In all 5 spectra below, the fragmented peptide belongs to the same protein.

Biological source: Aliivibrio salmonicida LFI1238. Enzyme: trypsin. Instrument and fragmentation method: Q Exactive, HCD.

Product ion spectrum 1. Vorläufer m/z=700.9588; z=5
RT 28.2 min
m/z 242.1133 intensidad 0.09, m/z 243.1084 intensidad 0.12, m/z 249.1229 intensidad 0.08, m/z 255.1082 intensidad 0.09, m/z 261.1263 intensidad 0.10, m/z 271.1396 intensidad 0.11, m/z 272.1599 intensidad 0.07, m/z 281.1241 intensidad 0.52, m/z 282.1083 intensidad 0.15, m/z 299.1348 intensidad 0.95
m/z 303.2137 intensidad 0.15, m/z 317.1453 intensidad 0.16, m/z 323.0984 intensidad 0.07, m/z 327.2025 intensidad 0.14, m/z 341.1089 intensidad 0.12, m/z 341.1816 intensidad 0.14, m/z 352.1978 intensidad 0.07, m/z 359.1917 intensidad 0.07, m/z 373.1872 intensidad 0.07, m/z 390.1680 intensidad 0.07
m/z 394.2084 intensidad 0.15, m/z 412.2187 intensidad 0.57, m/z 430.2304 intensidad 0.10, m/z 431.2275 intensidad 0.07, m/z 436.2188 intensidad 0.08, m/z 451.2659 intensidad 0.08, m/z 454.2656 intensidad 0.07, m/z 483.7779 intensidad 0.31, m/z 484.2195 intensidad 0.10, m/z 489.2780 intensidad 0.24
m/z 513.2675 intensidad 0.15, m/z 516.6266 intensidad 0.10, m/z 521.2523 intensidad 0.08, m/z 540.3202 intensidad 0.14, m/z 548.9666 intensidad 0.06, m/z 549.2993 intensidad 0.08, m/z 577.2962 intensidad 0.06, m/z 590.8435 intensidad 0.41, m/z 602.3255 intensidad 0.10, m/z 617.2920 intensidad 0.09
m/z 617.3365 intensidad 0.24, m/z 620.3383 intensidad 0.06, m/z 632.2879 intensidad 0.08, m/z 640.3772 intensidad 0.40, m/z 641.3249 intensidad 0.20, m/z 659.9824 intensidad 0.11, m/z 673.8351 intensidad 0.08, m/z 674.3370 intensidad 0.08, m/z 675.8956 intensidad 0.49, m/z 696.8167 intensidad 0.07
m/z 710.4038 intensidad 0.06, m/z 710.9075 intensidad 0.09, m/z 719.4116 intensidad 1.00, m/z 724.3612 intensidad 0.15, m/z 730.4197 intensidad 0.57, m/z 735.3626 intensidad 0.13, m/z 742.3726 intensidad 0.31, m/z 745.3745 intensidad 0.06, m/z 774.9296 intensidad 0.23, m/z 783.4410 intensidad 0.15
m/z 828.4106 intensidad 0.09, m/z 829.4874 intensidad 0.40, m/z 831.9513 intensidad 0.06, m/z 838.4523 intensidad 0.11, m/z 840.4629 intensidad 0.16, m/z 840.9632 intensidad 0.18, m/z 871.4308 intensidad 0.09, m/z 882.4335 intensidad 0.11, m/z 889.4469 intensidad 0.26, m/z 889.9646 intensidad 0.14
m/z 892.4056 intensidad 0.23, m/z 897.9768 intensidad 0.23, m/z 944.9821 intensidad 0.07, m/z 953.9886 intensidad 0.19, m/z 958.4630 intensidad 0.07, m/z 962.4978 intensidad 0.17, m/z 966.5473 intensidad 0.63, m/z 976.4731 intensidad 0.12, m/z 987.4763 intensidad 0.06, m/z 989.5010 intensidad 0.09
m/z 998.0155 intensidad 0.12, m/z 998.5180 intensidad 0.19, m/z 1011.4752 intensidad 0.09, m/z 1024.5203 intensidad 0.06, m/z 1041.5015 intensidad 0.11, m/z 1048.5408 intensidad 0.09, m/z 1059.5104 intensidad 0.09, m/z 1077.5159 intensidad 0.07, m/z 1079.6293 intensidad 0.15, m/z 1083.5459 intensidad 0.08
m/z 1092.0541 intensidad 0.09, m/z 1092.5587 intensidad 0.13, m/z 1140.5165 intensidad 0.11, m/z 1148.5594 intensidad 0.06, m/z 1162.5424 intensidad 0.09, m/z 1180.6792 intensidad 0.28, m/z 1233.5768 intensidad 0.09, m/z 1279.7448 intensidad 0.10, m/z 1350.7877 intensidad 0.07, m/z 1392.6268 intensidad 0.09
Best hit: NTTIPTKADQTFSTAEDNQSAVTIHVLQGERK
Reliability: confident
Ions assigned:
303.2137: y2
489.2780: y4
617.3365: y5
730.4197: y6
829.4874: y7
966.5473: y8
483.7779: y8 2+
1079.6293: y9
540.3202: y9 2+
1180.6792: y10
590.8435: y10 2+
1279.7448: y11
640.3772: y11 2+
1350.7877: y12
675.8956: y12 2+
719.4116: y13 2+
783.4410: y14 2+
840.4629: y15 2+
897.9768: y16 2+
962.4978: y17 2+
998.0155: y18 2+
1048.5408: y19 2+
1092.0541: y20 2+
1024.5203: y28 3+
317.1453: b3
430.2304: b4
710.4038: y13-H2O 2+
774.9296: y14-NH3 2+
831.9513: y15-NH3 2+
953.9886: y17-NH3 2+
989.5010: y18-NH3 2+
1083.5459: y20-NH3 2+
299.1348: b3-H2O
412.2187: b4-H2O
577.2962: b11-H2O 2+
243.1084: int NQ
249.1229: int TF
272.1599: int AVT
327.2025: int PTK
352.1978: int TIH
359.1917: int SAVT
451.2659: int VTIH
513.2675: int PTKAD
641.3249: int PTKADQ
710.9075: y13-H2O 2+ 13C
840.9632: y15 2+ 13C
998.5180: y18 2+ 13C
1092.5587: y20 2+ 13C

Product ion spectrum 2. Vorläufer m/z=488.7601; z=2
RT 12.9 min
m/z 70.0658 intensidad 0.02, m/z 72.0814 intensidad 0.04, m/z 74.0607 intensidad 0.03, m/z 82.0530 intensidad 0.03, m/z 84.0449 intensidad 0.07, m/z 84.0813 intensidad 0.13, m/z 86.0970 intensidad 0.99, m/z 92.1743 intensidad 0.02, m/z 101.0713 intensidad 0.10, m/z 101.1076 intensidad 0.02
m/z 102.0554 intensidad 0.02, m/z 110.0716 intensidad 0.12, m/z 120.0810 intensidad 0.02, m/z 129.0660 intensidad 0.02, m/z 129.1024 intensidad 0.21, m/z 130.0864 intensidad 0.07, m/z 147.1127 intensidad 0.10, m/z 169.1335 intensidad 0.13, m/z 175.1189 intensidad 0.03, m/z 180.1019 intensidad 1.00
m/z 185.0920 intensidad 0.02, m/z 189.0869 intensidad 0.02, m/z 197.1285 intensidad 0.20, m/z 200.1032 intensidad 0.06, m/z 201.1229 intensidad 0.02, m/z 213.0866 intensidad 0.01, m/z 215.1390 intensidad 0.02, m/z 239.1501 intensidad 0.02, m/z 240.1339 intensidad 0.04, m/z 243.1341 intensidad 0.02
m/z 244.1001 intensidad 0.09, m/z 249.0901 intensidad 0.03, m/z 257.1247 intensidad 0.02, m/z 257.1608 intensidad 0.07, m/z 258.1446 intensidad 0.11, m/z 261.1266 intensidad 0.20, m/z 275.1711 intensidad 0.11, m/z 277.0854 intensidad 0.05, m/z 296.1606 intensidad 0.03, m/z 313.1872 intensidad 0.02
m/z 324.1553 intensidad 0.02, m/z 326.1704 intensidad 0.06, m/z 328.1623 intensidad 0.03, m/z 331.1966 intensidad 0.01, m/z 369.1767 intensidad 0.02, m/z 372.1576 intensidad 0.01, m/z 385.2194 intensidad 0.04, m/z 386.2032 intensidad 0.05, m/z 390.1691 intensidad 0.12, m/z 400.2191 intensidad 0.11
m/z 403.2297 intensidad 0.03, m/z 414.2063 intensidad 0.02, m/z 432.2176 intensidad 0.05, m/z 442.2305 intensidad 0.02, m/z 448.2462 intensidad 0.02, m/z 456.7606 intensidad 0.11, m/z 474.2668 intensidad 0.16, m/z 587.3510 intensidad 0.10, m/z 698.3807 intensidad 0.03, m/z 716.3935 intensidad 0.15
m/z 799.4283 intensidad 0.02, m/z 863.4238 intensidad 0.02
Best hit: LM[Oxidation]EIAQQK
Reliability: confident
Ions assigned:
147.1127: y1
275.1711: y2
403.2297: y3
474.2668: y4
587.3510: y5
716.3935: y6
863.4238: y7
432.2176: y7 2+
261.1266: b2
390.1691: b3
129.1024: y1-H2O
130.0864: y1-NH3
257.1608: y2-H2O
258.1446: y2-NH3
385.2194: y3-H2O
386.2032: y3-NH3
698.3807: y6-H2O
799.4283: y7-CH4SO
400.2191: y7-CH4SO 2+
197.1285: b2-CH4SO
326.1704: b3-CH4SO
372.1576: b3-H2O
456.7606: precursor-CH4SO 2+
200.1032: int AQ
215.1390: int EI-CO
243.1341: int EI
249.0901: int M[Oxidation]E-CO
257.1247: int QQ
277.0854: int M[Oxidation]E
313.1872: int IAQ
328.1623: int AQQ
442.2305: int EIAQ
84.0449: immonium E-H2O
84.0813: immonium K-NH3
86.0970: immonium L/I
101.0713: immonium Q
101.1076: immonium K
102.0554: immonium E

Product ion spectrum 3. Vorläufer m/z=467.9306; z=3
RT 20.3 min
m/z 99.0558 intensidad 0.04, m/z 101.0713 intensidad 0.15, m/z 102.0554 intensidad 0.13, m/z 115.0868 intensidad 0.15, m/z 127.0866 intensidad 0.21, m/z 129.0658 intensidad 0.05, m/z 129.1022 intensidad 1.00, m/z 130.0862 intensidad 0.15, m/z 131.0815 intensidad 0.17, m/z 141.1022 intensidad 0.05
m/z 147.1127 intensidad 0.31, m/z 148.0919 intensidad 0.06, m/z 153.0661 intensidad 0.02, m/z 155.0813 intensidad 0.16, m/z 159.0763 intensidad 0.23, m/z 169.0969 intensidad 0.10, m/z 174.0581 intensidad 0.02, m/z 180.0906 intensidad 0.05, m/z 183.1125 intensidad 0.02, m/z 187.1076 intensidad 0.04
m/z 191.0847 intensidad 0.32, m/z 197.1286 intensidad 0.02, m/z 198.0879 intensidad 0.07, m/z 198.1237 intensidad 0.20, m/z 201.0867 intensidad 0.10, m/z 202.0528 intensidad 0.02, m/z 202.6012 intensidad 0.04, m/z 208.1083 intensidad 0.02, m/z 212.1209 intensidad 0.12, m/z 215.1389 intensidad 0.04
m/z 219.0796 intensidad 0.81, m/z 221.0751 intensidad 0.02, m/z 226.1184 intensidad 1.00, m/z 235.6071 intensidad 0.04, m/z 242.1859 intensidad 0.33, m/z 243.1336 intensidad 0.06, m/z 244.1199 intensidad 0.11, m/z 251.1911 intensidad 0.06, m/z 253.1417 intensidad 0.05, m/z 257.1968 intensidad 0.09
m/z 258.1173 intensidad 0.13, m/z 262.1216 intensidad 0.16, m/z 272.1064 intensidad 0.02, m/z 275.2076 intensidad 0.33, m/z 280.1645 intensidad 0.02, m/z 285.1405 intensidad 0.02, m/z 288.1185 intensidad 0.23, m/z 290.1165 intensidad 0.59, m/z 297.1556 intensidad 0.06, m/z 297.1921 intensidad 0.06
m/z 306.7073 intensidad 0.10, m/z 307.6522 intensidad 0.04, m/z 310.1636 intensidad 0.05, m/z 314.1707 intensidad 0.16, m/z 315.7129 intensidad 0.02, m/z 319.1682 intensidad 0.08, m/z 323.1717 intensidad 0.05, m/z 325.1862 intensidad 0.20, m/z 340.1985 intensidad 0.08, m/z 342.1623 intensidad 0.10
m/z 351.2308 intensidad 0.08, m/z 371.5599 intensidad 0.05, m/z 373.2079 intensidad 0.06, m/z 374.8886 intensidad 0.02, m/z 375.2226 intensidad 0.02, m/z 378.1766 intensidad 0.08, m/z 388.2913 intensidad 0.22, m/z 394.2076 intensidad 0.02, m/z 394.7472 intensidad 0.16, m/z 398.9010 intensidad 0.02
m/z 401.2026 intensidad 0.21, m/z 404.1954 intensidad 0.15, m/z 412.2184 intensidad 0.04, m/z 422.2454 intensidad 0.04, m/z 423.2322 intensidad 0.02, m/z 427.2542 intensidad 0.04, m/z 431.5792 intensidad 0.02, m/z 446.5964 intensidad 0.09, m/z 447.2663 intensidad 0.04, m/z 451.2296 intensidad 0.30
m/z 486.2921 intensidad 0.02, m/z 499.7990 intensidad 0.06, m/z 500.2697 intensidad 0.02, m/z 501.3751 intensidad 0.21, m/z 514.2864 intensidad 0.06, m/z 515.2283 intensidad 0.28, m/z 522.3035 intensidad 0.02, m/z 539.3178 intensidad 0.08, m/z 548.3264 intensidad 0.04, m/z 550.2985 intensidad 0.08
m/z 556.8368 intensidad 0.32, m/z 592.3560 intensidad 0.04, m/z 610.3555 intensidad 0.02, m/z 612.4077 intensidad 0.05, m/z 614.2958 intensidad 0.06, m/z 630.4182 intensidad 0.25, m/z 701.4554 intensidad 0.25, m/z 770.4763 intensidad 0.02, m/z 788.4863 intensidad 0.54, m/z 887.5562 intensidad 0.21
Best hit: M[Oxidation]AAPQVSAEILKK
Reliability: confident
Ions assigned:
147.1127: y1
275.2076: y2
388.2913: y3
501.3751: y4
251.1911: y4 2+
630.4182: y5
315.7129: y5 2+
701.4554: y6
351.2308: y6 2+
788.4863: y7
394.7472: y7 2+
887.5562: y8
556.8368: y10 2+
371.5599: y10 3+
592.3560: y11 2+
219.0796: b2
290.1165: b3
515.2283: b5
614.2958: b6
129.1022: y1-H2O
130.0862: y1-NH3
257.1968: y2-H2O
612.4077: y5-H2O
306.7073: y5-H2O 2+
770.4763: y7-H2O
499.7990: y9-NH3 2+
548.3264: y10-NH3 2+
155.0813: b2-CH4SO
226.1184: b3-CH4SO
272.1064: b3-H2O
323.1717: b4-CH4SO
451.2296: b5-CH4SO
550.2985: b6-CH4SO
191.0847: a2
262.1216: a3
446.5964: precursor-CH4SO 3+
131.0815: int SA-CO
141.1022: int AP-CO
159.0763: int SA
169.0969: int AP
187.1076: int VS
201.0867: int AE
215.1389: int EI-CO
242.1859: int LK
243.1336: int EI
288.1185: int SAE
297.1556: int APQ
314.1707: int AEI
325.1862: int PQV
401.2026: int SAEI
412.2184: int PQVS
427.2542: int AEIL
101.0713: immonium Q
102.0554: immonium E

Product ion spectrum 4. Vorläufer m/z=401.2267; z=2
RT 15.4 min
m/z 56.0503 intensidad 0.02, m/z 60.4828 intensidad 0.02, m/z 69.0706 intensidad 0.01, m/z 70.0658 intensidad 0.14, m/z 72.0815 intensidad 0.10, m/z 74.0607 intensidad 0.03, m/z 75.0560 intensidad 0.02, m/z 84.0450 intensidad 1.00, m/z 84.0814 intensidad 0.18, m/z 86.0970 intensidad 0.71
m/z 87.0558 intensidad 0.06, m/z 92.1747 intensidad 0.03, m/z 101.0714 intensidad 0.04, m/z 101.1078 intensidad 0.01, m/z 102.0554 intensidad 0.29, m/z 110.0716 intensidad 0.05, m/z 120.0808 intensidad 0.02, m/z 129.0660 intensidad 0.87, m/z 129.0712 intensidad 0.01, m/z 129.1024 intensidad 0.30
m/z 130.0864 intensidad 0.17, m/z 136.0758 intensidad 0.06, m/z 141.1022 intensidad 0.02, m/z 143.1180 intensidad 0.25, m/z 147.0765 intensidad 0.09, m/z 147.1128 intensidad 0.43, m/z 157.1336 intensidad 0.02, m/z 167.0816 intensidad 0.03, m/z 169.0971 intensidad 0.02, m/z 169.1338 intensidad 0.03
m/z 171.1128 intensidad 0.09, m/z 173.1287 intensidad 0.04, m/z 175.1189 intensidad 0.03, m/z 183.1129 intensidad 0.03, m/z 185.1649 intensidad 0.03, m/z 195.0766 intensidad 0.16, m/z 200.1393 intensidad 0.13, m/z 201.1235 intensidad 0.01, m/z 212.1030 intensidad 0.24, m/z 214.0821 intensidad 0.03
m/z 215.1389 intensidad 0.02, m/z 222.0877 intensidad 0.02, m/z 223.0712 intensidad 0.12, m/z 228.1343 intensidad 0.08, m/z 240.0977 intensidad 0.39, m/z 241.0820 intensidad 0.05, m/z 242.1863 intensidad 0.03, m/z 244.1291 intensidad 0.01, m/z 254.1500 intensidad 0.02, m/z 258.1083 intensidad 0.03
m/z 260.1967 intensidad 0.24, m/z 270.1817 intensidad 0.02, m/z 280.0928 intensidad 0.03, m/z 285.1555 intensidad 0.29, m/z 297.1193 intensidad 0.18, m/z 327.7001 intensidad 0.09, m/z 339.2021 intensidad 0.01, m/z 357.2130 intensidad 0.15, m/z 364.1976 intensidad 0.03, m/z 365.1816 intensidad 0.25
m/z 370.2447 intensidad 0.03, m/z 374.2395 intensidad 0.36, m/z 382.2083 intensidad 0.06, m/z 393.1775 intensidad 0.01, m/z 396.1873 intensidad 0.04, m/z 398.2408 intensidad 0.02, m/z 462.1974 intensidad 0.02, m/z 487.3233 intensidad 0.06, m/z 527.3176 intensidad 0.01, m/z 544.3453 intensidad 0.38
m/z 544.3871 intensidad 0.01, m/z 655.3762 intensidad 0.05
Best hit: EQGINLK
Reliability: confident
Ions assigned:
147.1128: y1
260.1967: y2
374.2395: y3
487.3233: y4
544.3453: y5
258.1083: b2
129.1024: y1-H2O
130.0864: y1-NH3
242.1863: y2-H2O
357.2130: y3-NH3
527.3176: y5-NH3
655.3762: y6-NH3
240.0977: b2-H2O
241.0820: b2-NH3
297.1193: b3-H2O
102.0554: a1
285.1555: int GIN
398.2408: int GINL
84.0450: immonium E-H2O
84.0814: immonium K-NH3
86.0970: immonium L/I
87.0558: immonium N
101.0714: immonium Q
101.1078: immonium K

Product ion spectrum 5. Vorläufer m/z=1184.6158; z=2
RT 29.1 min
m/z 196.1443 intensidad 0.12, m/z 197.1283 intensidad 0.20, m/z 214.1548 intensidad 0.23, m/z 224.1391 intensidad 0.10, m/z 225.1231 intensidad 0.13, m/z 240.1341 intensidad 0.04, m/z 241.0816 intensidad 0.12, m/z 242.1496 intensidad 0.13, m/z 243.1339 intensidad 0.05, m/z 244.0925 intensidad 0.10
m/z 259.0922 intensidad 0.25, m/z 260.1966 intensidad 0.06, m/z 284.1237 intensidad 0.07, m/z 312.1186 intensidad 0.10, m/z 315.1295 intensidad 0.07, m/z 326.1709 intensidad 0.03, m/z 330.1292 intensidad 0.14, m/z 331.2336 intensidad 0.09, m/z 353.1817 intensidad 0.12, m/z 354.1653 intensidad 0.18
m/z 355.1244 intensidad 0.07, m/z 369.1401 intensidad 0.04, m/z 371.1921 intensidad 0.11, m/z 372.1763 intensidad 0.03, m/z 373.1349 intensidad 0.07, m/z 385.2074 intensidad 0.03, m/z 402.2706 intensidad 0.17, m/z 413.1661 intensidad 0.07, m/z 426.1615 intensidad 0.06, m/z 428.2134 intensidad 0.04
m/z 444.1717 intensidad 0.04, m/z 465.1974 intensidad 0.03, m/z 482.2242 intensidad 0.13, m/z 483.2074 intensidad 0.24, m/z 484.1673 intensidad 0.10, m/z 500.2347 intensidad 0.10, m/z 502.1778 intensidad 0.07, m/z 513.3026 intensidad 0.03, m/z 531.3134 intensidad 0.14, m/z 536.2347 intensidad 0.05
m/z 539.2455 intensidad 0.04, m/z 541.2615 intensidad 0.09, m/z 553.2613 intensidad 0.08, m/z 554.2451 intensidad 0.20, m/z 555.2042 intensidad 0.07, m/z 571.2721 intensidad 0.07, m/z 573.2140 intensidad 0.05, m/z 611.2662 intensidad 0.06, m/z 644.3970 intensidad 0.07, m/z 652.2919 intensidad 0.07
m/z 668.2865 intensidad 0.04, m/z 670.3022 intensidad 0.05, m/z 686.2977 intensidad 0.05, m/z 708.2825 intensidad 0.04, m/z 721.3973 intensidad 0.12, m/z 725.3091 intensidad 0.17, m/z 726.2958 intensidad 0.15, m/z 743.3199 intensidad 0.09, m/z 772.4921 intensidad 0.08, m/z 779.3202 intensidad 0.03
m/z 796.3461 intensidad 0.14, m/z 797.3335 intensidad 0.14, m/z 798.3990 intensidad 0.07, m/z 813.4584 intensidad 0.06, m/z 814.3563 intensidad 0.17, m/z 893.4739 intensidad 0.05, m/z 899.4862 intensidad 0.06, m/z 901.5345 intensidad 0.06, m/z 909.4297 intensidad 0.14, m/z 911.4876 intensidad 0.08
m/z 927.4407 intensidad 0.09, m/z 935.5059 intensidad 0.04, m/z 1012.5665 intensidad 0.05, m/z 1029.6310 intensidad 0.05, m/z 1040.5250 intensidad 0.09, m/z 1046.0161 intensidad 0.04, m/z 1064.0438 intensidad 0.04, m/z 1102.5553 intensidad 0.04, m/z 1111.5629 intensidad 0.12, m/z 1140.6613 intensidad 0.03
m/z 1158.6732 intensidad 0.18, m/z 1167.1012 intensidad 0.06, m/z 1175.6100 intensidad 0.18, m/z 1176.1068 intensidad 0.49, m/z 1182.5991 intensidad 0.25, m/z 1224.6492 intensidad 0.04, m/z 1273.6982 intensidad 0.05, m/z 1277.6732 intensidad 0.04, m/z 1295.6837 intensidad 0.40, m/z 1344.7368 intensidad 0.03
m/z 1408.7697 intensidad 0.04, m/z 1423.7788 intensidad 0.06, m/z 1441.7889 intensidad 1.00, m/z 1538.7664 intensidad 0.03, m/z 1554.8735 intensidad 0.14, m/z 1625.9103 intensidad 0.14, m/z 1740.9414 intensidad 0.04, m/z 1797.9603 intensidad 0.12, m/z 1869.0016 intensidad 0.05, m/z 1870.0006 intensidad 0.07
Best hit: QIEEAGDALPADEKEKIEAAIK
Reliability: confident
Ions assigned:
260.1966: y2
331.2336: y3
402.2706: y4
531.3134: y5
644.3970: y6
772.4921: y7
901.5345: y8
1029.6310: y9
1158.6732: y10
1273.6982: y11
1344.7368: y12
1441.7889: y13
721.3973: y13 2+
1554.8735: y14
1625.9103: y15
813.4584: y15 2+
1740.9414: y16
1797.9603: y17
899.4862: y17 2+
1869.0016: y18
1064.0438: y20 2+
242.1496: b2
371.1921: b3
500.2347: b4
571.2721: b5
743.3199: b7
814.3563: b8
927.4407: b9
1111.5629: b21 2+
513.3026: y5-H2O
1140.6613: y10-H2O
1423.7788: y13-H2O
224.1391: b2-H2O
225.1231: b2-NH3
353.1817: b3-H2O
354.1653: b3-NH3
482.2242: b4-H2O
483.2074: b4-NH3
553.2613: b5-H2O
554.2451: b5-NH3
611.2662: b6-NH3
725.3091: b7-H2O
726.2958: b7-NH3
796.3461: b8-H2O
797.3335: b8-NH3
909.4297: b9-H2O
1046.0161: b20-H2O 2+
1102.5553: b21-H2O 2+
214.1548: a2
1175.6100: precursor-H2O 2+
1176.1068: precursor-NH3 2+
241.0816: int EE-H2O
243.1339: int IE
244.0925: int AGD
259.0922: int EE
284.1237: int PAD
312.1186: int EEA-H2O
315.1295: int AGDA
330.1292: int EEA
372.1763: int IEE
373.1349: int EAGD
385.2074: int IEAA
413.1661: int PADE
541.2615: int PADEK
670.3022: int PADEKE
1870.0006: y18 13C

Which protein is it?
Chaperone protein DnaK (dnaK, B6EKA1).

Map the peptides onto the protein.
MAAPQVSAEILKK (109-121), EQGINLK (246-252), NTTIPTKADQTFSTAEDNQSAVTIHVLQGERK (414-445), QIEEAGDALPADEKEKIEAAIK (548-569), LMEIAQQK (597-604).

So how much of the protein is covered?
Coverage by residue: 82 of 633 (13%).